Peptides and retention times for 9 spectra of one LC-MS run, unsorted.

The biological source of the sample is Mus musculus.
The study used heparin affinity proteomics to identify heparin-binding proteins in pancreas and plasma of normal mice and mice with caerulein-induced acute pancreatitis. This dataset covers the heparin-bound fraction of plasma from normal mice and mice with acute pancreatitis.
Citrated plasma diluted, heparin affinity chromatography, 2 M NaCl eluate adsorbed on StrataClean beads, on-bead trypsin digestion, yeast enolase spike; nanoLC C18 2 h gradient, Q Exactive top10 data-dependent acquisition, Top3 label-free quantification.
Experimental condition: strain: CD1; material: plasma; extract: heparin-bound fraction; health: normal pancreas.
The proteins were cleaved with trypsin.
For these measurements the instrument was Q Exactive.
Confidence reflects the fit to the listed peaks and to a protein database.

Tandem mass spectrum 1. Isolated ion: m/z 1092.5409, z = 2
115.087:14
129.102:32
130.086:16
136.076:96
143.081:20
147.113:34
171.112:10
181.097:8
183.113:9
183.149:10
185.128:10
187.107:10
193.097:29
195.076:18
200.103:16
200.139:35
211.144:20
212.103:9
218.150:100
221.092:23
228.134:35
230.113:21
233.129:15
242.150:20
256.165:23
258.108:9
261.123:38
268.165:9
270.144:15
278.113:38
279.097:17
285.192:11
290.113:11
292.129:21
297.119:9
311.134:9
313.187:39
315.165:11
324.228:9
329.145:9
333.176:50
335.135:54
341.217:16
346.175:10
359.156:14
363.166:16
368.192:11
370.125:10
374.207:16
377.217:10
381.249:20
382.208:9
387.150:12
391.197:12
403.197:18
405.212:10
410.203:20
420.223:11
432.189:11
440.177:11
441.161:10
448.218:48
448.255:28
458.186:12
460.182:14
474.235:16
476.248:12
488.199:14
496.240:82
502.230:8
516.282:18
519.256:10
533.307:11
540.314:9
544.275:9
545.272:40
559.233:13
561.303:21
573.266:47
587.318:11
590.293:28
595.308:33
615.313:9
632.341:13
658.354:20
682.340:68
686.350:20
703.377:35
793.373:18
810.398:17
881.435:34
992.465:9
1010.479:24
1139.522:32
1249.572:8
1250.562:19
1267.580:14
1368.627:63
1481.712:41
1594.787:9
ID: AALGYNILTQEEAQSVYDAK - 0.99
Ion assignments: 115.087 a(2), 129.102 y(1)-H2O, 130.086 y(1)-NH3, 136.076 imm(Y), 143.081 b(2), 147.113 y(1), 171.112 internal LG, 185.128 internal AL, 187.107 internal SV, 193.097 internal GY-CO, 200.103 internal AQ, 200.139 y(2)-H2O, 212.103 internal TQ-H2O, 218.150 y(2), 221.092 internal GY, 228.134 internal NI, 230.113 internal TQ, 242.150 internal ALG, 256.165 b(3), 258.108 internal QE, 278.113 internal YN, 279.097 internal YD, 285.192 a(4), 311.134 internal EAQ-H2O, 313.187 b(4), 315.165 y(3)-H2O, 329.145 internal EAQ, 333.176 y(3), 335.135 internal GYN, 341.217 internal NIL, 359.156 internal TQE, 387.150 internal QEE, 391.197 internal YNI, 405.212 internal ALGY, 448.218 internal LGYN, 448.255 a(5), 458.186 internal QEEA, 476.248 b(5), 488.199 internal TQEE, 496.240 y(4), 573.266 b(6)-NH3, 590.293 b(6), 595.308 y(5), 682.340 y(6), 686.350 b(7)-NH3, 703.377 b(7), 793.373 y(7)-NH3, 810.398 y(7), 881.435 y(8), 992.465 y(9)-H2O, 1010.479 y(9), 1139.522 y(10), 1249.572 y(11)-H2O, 1250.562 y(11)-NH3, 1267.580 y(11), 1368.627 y(12), 1481.712 y(13), 1594.787 y(14)
Elution time: 57.5 minutes

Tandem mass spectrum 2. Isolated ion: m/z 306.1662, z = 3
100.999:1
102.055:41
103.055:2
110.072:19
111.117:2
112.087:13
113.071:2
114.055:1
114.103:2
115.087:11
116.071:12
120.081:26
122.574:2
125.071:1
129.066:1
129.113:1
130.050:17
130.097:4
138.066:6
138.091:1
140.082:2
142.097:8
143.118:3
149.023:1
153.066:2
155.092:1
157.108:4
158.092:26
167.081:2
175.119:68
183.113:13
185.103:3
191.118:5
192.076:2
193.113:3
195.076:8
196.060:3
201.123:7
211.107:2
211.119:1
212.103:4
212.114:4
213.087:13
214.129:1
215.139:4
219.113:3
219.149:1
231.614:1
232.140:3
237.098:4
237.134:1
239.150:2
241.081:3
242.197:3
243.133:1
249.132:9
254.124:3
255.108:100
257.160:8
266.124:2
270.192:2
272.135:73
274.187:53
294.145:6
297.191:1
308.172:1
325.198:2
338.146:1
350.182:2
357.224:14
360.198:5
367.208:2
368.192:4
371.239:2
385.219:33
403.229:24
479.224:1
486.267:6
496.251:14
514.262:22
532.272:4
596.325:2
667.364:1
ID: DRLEEVR - 0.98
Ion assignments: 102.055 imm(E), 112.087 imm(R-NH3), 129.113 imm(R), 157.108 y(1)-H2O, 158.092 y(1)-NH3, 175.119 y(1), 193.113 b(3)++, 215.139 internal LE-CO, 242.197 internal RL-CO, 243.133 internal LE, 254.124 b(2)-H2O, 255.108 b(2)-NH3, 257.160 y(2)-NH3, 270.192 internal RL, 272.135 b(2), 274.187 y(2), 357.224 a(3), 367.208 b(3)-H2O, 368.192 b(3)-NH3, 385.219 b(3), 403.229 y(3), 486.267 a(4), 496.251 b(4)-H2O, 514.262 b(4), 532.272 y(4)
Elution time: 21.7 minutes

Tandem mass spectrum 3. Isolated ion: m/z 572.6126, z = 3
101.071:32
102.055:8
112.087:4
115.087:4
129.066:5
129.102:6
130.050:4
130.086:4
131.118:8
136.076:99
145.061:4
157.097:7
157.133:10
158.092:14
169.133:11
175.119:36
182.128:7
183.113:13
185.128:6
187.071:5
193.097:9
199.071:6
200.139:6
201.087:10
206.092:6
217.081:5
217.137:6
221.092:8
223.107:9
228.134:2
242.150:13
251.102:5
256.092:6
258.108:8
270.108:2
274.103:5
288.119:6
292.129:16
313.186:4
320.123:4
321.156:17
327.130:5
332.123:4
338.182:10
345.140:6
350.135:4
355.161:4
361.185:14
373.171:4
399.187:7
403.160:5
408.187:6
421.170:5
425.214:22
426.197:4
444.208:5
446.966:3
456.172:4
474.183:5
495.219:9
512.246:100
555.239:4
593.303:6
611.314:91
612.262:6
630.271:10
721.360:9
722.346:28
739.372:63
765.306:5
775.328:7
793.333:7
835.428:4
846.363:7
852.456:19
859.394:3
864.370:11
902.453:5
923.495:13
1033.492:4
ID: VGSEAEGYALQVSSYR - 0.99
Ion assignments: 101.071 imm(Q), 102.055 imm(E), 112.087 imm(R-NH3), 129.102 a(2), 136.076 imm(Y), 145.061 internal GS, 157.097 b(2), 157.133 internal AL-CO, 158.092 y(1)-NH3, 175.119 y(1), 185.128 internal AL, 187.071 internal EG, 193.097 internal GY-CO, 199.071 internal SE-H2O, 200.139 internal QV-CO, 201.087 internal EA, 217.081 internal SE, 221.092 internal GY, 223.107 internal SY-CO, 228.134 internal QV, 242.150 internal LQ, 251.102 internal SY, 256.092 internal GSE-H2O, 258.108 internal AEG, 270.108 internal SEA-H2O, 274.103 internal GSE, 288.119 internal SEA, 292.129 internal GYA, 313.186 internal ALQ, 321.156 y(2)-NH3, 332.123 internal EGY-H2O, 338.182 y(2), 345.140 internal GSEA, 350.135 internal EGY, 355.161 b(4)-H2O, 361.185 y(6)-H2O++, 373.171 b(4), 408.187 y(3)-NH3, 421.170 internal AEGY, 425.214 y(3), 426.197 b(5)-H2O, 444.208 b(5), 495.219 y(4)-NH3, 512.246 y(4), 555.239 b(6)-H2O, 593.303 y(5)-H2O, 611.314 y(5), 612.262 b(7)-H2O, 630.271 b(7), 721.360 y(6)-H2O, 722.346 y(6)-NH3, 739.372 y(6), 775.328 b(8)-H2O, 793.333 b(8), 835.428 y(7)-NH3, 846.363 b(9)-H2O, 852.456 y(7), 864.370 b(9), 923.495 y(8)
Elution time: 46.7 minutes

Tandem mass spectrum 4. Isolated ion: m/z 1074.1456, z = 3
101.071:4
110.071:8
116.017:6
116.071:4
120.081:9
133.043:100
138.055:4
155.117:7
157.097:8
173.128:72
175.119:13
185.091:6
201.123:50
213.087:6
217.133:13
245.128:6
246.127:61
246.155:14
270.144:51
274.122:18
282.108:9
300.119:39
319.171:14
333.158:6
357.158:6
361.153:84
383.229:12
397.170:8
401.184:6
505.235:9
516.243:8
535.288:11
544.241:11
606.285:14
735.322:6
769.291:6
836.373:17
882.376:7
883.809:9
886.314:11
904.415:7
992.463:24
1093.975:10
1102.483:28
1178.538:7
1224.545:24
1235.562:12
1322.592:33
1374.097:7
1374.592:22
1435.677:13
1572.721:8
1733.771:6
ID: TVC(cam)LPSDPFPSGTEC(cam)HISGWGVTETGEGSR - 0.99
Ion assignments: 110.071 imm(H), 120.081 imm(F), 133.043 imm(C(cam)), 157.097 internal GV, 173.128 a(2), 175.119 y(1), 185.091 internal PS, 201.123 b(2), 213.087 internal DP, 217.133 internal PF-CO, 245.128 internal PF, 246.127 internal C(cam)L-CO, 274.122 internal C(cam)L, 282.108 internal PSD-H2O, 300.119 internal PSD, 319.171 y(3), 333.158 a(3), 361.153 b(3), 397.170 internal PSDP, 505.235 y(5), 544.241 internal PSDPF, 606.285 y(6), 735.322 y(7), 836.373 y(8), 992.463 y(10), 1093.975 y(21)-NH3++, 1102.483 y(21)++, 1178.538 y(11), 1224.545 y(23)++, 1235.562 y(12), 1322.592 y(13), 1374.097 y(26)++, 1374.592 y(26)++ 13C, 1435.677 y(14)
Elution time: 57.2 minutes

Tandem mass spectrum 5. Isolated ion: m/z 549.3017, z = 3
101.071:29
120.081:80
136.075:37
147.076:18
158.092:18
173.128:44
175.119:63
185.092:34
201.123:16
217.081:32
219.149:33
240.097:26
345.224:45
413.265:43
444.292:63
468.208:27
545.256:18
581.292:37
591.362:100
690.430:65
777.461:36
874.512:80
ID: LSSEQLNPSVFVGLR - 0.99
Ion assignments: 101.071 imm(Q), 120.081 imm(F), 158.092 y(1)-NH3, 173.128 a(2), 175.119 y(1), 185.092 internal PS, 201.123 b(2), 217.081 internal SE, 345.224 y(3), 444.292 y(4), 545.256 b(5), 591.362 y(5), 690.430 y(6), 777.461 y(7), 874.512 y(8)
Elution time: 59.2 minutes

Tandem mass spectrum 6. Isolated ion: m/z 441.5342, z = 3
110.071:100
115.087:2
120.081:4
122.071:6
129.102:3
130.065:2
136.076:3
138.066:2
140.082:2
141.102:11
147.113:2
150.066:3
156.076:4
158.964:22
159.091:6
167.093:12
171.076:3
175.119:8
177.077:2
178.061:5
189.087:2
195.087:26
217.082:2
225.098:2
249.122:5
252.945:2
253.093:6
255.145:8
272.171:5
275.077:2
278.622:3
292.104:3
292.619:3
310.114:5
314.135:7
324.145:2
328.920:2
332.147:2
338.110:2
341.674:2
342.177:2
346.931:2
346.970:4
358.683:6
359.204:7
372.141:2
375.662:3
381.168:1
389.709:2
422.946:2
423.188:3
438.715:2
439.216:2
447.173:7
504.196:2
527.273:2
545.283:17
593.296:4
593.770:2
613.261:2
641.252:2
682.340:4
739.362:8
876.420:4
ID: HGHDHGHWSPR - 0.99
Ion assignments: 110.071 imm(H), 159.091 imm(W), 167.093 a(2), 175.119 y(1), 177.077 b(2)-H2O, 195.087 b(2), 225.098 internal HD-CO, 253.093 internal HD, 255.145 y(2)-NH3, 272.171 y(2), 292.619 b(5)++, 310.114 internal GHD, 314.135 b(3)-H2O, 324.145 internal HW, 332.147 b(3), 341.674 y(5)++, 342.177 y(3)-NH3, 359.204 y(3), 381.168 internal GHW, 438.715 y(7)++, 439.216 y(7)++ 13C, 447.173 b(4), 527.273 y(4)-H2O, 545.283 y(4), 613.261 a(6), 641.252 b(6), 682.340 y(5), 739.362 y(6), 876.420 y(7)
Elution time: 22.2 minutes

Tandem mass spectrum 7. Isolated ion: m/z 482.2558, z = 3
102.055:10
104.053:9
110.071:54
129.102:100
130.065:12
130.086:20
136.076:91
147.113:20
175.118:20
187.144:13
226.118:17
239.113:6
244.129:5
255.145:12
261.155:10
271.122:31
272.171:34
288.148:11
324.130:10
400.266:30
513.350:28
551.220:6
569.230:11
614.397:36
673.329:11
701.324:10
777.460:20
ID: GEHTSGVYTIKPR - 0.99
Ion assignments: 102.055 imm(E), 110.071 imm(H), 136.076 imm(Y), 175.118 y(1), 226.118 internal SGV-H2O, 239.113 internal HT, 244.129 internal SGV, 255.145 y(2)-NH3, 272.171 y(2), 324.130 b(3), 400.266 y(3), 513.350 y(4), 551.220 b(6)-H2O, 569.230 b(6), 614.397 y(5), 777.460 y(6)
Elution time: 23.8 minutes

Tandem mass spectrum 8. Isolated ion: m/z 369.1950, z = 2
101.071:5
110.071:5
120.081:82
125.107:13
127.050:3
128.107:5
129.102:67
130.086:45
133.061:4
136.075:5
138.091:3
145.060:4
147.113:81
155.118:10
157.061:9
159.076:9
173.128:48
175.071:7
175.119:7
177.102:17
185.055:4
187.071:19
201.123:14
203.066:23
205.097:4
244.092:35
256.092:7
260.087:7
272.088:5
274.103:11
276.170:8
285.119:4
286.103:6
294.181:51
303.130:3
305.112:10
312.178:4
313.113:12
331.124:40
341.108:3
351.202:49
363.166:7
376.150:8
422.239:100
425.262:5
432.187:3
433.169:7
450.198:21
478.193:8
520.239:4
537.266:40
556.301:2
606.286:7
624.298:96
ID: LSDAGFK - 0.99
Ion assignments: 120.081 imm(F), 129.102 y(1)-H2O, 130.086 y(1)-NH3, 147.113 y(1), 159.076 internal DA-CO, 173.128 a(2), 175.071 internal SD-CO, 177.102 internal GF-CO, 185.055 internal SD-H2O, 187.071 internal DA, 201.123 b(2), 203.066 internal SD, 205.097 internal GF, 244.092 internal DAG, 256.092 internal SDA-H2O, 274.103 internal SDA, 276.170 y(2)-H2O, 294.181 y(2), 331.124 internal SDAG, 351.202 y(3), 422.239 y(4), 520.239 y(5)-NH3, 537.266 y(5), 606.286 y(6)-H2O, 624.298 y(6)
Elution time: 25.9 minutes

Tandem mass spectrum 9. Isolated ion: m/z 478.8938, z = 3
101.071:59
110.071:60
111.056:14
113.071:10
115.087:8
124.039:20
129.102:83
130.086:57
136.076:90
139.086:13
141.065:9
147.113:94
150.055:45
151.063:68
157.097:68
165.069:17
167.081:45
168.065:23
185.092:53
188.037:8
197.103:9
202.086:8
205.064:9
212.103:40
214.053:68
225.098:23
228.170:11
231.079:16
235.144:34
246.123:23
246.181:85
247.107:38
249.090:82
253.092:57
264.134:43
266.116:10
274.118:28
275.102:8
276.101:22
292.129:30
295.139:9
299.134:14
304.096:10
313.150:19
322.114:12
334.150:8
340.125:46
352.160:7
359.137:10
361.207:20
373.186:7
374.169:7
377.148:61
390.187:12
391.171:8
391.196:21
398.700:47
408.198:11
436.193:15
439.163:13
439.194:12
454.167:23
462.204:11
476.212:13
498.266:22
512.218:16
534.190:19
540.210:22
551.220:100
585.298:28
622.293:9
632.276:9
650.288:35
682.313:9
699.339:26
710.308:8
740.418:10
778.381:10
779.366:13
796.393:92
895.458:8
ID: TM(ox)QYVPNSHDVK - 0.99
Ion assignments: 101.071 imm(Q), 110.071 imm(H), 129.102 y(1)-H2O, 130.086 y(1)-NH3, 136.076 imm(Y), 147.113 y(1), 185.092 b(2)-CH4SO, 228.170 y(2)-H2O, 231.079 b(2)-H2O, 246.181 y(2), 249.090 b(2), 299.134 internal PNS, 313.150 b(3)-CH4SO, 322.114 internal SHD-H2O, 340.125 internal SHD, 352.160 internal HDV, 359.137 b(3)-H2O, 361.207 y(3), 377.148 b(3), 390.187 y(7)-NH3++, 391.196 internal QYV, 398.700 y(7)++, 436.193 internal PNSH, 439.163 internal M(ox)QY, 439.194 internal SHDV, 454.167 internal NSHD, 476.212 b(4)-CH4SO, 498.266 y(4), 512.218 a(4), 540.210 b(4), 551.220 internal PNSHD, 585.298 y(5), 650.288 internal PNSHDV, 682.313 y(6)-NH3, 699.339 y(6), 778.381 y(7)-H2O, 779.366 y(7)-NH3, 796.393 y(7), 895.458 y(8)
Elution time: 23.4 minutes